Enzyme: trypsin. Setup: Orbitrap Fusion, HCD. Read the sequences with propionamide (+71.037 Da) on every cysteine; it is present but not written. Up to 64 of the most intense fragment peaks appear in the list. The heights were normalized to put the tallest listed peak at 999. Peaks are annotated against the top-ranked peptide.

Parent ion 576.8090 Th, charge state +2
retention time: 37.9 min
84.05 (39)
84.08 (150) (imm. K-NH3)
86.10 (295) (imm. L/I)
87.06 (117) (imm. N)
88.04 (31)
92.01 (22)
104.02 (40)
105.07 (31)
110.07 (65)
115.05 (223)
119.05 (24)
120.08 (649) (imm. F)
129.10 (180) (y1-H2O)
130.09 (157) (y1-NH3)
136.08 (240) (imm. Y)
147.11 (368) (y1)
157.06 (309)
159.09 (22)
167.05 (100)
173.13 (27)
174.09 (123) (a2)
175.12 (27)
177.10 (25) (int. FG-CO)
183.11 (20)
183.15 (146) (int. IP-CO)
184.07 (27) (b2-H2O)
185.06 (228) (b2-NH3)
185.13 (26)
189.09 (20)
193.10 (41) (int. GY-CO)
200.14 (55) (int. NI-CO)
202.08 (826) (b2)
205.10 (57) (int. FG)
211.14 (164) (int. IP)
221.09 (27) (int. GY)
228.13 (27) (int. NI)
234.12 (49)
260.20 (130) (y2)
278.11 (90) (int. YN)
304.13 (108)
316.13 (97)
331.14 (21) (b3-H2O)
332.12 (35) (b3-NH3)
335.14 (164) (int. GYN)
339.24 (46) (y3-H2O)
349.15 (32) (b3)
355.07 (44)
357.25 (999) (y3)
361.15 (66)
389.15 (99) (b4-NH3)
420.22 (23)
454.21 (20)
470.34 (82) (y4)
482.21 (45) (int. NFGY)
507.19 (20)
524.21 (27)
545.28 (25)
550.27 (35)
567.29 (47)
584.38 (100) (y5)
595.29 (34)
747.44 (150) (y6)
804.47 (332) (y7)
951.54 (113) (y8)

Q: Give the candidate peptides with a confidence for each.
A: SNFGYNIPLK
How sure: 99%
Next best: -